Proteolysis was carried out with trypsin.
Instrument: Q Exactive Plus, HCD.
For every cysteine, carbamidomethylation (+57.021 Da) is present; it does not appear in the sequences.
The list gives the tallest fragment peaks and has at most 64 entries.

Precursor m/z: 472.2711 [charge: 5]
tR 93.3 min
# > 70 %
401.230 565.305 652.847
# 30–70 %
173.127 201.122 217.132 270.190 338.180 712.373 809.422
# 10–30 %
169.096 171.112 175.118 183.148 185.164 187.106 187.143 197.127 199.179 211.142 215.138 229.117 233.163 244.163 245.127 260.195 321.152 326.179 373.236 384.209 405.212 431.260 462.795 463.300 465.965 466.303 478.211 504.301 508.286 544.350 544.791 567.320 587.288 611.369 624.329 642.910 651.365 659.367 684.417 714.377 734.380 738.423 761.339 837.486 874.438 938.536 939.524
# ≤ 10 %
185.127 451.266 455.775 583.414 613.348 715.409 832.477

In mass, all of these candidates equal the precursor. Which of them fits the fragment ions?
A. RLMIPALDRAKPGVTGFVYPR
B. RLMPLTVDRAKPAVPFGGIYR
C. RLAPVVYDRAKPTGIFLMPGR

The answer is RLMPLTVDRAKPAVPFGGIYR, option B.

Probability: 99%
Peak labels:
  169.096 internal PA
  171.112 internal AV
  175.118 y1+
  183.148 internal PL-CO
  187.143 internal LT-CO
  197.127 internal VP
  201.122 b3++
  211.142 internal PL
  215.138 internal LT
  217.132 internal PF-CO
  245.127 internal PF
  270.190 b2+
  321.152 y2-NH3+
  338.180 y2+
  373.236 a3+
  401.230 b3+
  405.212 y7++
  451.266 y3+
  508.286 y4+
  565.305 y5+
  611.369 b5+
  712.373 y6+
  809.422 y7+